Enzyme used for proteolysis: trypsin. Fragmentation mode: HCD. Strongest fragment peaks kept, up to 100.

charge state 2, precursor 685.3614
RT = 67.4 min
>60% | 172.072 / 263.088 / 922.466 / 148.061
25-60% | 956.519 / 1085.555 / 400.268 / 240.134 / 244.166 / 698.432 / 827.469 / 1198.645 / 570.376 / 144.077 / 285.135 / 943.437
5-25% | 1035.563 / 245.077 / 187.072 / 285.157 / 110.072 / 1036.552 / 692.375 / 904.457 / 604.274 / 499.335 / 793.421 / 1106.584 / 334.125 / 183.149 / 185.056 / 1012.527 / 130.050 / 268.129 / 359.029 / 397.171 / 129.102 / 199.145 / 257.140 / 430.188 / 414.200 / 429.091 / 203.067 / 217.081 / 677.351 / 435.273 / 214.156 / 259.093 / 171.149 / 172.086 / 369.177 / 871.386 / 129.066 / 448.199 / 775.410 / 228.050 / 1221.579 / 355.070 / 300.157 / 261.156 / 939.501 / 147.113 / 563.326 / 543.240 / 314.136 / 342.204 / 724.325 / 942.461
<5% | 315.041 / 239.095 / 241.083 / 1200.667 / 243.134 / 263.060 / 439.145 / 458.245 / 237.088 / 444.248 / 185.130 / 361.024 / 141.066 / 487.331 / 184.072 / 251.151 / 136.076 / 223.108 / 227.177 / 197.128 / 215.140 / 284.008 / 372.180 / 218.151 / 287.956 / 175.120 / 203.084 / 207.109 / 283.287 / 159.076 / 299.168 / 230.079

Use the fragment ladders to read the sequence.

For precursor m/z 685.3614 and charge 2+: neutral mass 1368.708 Da.

y series from the C-terminal end, starting value H2O + H+ (19.018):
y1 147.113: +128.095 = K
y2 244.166: +97.053 = P
y3 400.268: +156.102 = R
y4 499.335: +99.067 = V
y5 570.376: +71.041 = A
y6 698.432: +128.056 = Q
y7 827.469: +129.037 = E
y8 956.519: +129.050 = E
y9 1085.555: +129.036 = E
y10 1198.645: +113.090 = L/I
From the last y ion up to MH+: 171.07 = possibly G + N

Take a proton (1.007) as the start and read the b series from the N-terminus:
b 172.072: +171.065 = possibly G + N
b 285.157: +113.085 = L/I
b 414.200: +129.043 = E
b 543.240: +129.040 = E
b 871.386: +328.146 = residues not identified by this step

Partial sequence: (171.065 Da)LEEEQAVRPK. L stands for leucine or isoleucine, which have the same mass.

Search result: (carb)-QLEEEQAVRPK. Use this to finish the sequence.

Gap 171.065 -> (carb)-Q (171.064)
Total: 1368.700 Da calculated, 1368.708 Da from the precursor.

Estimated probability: 99%
Peak labels:
y1-H2O 129.102
a1 144.077
y1 147.113
b1 172.072
y2 244.166
b2-NH3 268.129
b2 285.157
internal LEE 372.180
b3-NH3 397.171
y3 400.268
b3 414.200
y4 499.335
b4 543.240
y5 570.376
y6 698.432
y7 827.469
b7 871.386
y8 956.519
y9 1085.555
y10 1198.645